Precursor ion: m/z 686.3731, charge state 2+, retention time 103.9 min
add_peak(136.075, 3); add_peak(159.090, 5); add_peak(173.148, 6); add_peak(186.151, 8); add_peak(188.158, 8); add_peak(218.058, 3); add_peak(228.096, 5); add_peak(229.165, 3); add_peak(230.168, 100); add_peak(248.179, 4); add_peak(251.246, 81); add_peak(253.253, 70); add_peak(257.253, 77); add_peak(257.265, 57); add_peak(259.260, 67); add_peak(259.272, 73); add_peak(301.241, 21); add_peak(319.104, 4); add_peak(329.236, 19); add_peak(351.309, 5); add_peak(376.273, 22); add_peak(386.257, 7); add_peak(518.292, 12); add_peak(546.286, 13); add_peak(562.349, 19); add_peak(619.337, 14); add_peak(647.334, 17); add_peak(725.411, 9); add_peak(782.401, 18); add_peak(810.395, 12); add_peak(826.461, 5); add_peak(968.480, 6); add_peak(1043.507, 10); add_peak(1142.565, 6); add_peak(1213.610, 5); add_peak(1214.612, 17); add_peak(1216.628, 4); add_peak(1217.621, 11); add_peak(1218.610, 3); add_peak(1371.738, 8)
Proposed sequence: [TMT6plex]-VGC[Carbamidomethyl]TYWK[TMT6plex], 99%
Modifications: a TMT 6/10/11-plex tag on the N-terminus, carbamidomethylation on C3 and a TMT 6/10/11-plex tag on K7 | Molecular formula: C58[13C]8H100N12[15N]2O15S | Theoretical neutral mass: 1370.7422 Da | Cleavages seen: 6 of 6 | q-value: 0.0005 | Measured neutral mass: 1370.732 Da
What each peak is:
| m/z | ion |
|---|---|
| 136.075 | imm. Y |
| 159.090 | imm. W |
| 230.168 | tag ion |
| 301.241 | a(1) |
| 319.104 | int GC[Carbamidomethyl]T |
| 329.236 | b(1) |
| 376.273 | y(1) |
| 386.257 | b(2) |
| 518.292 | a(3) |
| 546.286 | b(3) |
| 562.349 | y(2) |
| 619.337 | a(4) |
| 647.334 | b(4) |
| 725.411 | y(3) |
| 782.401 | a(5) |
| 810.395 | b(5) |
| 826.461 | y(4) |
| 968.480 | y(5)-H2O |
| 1043.507 | y(6) |
| 1371.738 | p |

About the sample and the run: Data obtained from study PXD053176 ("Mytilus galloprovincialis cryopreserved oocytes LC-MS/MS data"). The sample derives from Mytilus galloprovincialis. Recorded for this sample: material: oocytes; multiplexed conditions: seawater control, DMSO 1.5 M, ethylene glycol 1.5 M, each cryoprotectant with flash freezing or monitored slow freezing; fraction: 7. Proteins were digested with trypsin. Instrument: LTQ Orbitrap Elite.